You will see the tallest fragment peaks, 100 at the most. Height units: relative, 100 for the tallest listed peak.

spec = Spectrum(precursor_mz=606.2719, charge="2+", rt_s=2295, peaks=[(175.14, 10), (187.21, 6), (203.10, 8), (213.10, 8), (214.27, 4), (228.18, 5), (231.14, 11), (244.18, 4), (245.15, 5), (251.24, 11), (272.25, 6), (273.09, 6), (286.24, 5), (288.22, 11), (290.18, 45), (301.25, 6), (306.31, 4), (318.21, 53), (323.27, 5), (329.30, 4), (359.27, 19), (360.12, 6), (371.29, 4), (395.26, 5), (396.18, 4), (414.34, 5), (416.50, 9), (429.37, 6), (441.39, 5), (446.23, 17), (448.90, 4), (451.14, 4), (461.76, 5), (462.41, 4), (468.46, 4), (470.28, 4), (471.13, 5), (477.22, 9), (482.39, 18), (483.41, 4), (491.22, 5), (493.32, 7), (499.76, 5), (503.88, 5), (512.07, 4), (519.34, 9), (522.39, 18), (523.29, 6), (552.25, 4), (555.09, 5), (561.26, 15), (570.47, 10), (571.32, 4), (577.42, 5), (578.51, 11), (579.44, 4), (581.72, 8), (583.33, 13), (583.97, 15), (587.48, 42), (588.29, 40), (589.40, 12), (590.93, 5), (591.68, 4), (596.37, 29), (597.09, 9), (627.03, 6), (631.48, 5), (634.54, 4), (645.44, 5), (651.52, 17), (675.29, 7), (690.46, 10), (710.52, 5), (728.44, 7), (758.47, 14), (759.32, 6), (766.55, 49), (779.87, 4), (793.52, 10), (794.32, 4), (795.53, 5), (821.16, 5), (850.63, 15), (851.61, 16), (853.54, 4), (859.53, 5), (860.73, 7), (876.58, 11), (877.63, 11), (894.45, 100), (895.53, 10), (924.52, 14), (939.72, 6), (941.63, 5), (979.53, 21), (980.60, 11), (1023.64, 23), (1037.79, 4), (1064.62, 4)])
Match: (cam)-MEQDEYALR, 80% / M(cam)EQDEYALR, 5%
Protein match: Trifunctional enzyme subunit beta, mitochondrial (Hadhb, Q99JY0)
Taxon: Mus musculus
Measured neutral mass: 1210.529 Da
Identified fragments for the first candidate: y1 at 175.14; y2 at 288.22; a2 at 290.18; b2 at 318.21; y3 at 359.27; y3 isotope at 360.12; b3 at 446.23; y4 at 522.39; y4 isotope at 523.29; b4 at 561.26; y5 at 651.52; b5 at 690.46; y6 at 766.55; y7-H2O at 876.58; y7 at 894.45; y7 isotope at 895.53; b7 at 924.52; y8 at 1023.64

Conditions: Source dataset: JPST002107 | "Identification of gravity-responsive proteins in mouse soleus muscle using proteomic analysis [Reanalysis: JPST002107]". The origin of the sample is Mus musculus. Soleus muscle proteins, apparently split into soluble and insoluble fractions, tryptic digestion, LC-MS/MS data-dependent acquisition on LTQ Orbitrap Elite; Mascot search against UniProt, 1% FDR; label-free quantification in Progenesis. Enzyme used for proteolysis: trypsin. Acquisition details: instrument LTQ Orbitrap Elite, fragmentation CID. Fragment m/z values are accurate only to about 0.5.